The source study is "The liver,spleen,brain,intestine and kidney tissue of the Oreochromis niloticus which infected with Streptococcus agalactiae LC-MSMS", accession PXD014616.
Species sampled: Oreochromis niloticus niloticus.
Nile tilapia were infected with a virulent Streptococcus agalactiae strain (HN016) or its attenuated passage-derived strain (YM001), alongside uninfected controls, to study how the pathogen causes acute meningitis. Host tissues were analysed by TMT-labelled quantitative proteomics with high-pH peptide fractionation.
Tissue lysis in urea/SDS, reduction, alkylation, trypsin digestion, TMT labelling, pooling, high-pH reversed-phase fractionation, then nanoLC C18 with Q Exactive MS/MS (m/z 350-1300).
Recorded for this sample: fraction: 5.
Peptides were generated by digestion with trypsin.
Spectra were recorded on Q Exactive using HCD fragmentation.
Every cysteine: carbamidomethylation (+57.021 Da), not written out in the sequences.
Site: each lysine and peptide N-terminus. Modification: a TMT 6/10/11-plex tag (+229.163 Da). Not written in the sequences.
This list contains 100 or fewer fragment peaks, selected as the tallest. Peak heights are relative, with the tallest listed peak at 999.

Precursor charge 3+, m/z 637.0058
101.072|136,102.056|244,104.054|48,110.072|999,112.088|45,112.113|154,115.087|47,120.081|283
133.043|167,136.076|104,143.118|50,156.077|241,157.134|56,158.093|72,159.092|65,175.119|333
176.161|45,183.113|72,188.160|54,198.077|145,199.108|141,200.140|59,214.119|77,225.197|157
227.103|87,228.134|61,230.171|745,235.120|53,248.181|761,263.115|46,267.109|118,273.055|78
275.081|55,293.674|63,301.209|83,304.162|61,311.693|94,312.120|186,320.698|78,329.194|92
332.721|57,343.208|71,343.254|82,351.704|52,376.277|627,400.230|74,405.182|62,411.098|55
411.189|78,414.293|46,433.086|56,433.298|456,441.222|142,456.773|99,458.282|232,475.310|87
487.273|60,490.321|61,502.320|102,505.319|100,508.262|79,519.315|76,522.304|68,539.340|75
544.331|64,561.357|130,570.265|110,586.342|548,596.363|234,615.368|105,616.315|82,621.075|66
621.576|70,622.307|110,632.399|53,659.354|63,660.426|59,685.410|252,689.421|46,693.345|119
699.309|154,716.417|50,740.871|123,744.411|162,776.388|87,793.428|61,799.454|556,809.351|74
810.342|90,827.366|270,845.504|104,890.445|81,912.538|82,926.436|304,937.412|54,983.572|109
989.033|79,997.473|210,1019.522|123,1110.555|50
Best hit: IDQVNLAVQEEHER (confidence 99%)
Mods: only the fixed ones | Formula: C78[13C]4H134N23[15N]O28 | Calculated monoisotopic mass: 1907.9904 Da | Intensity explained: 42% | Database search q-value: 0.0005 | Protein match: IQ motif containing GTPase activating protein 1 (IQGAP1, A0A669CD18) | Position in protein: 495-508 | Precursor neutral mass: 1907.996 Da | Order taken from the database: none
Identified fragments: 175.119 = y1; 304.162 = y2; 441.222 = y3; 570.265 = y4; 699.309 = y5; 827.366 = y6; 926.436 = y7; 997.473 = y8; 1110.555 = y9; 343.254 = b1; 458.282 = b2; 586.342 = b3; 685.410 = b4; 799.454 = b5; 912.538 = b6; 983.572 = b7; 158.093 = y1-NH3; 809.351 = y6-H2O; 810.342 = y6-NH3; 405.182 = y6-H2O^2+; 101.072 = imm. Q; 102.056 = imm. E; 110.072 = imm. H; 112.088 = imm. R-NH3; 230.171 = whole tag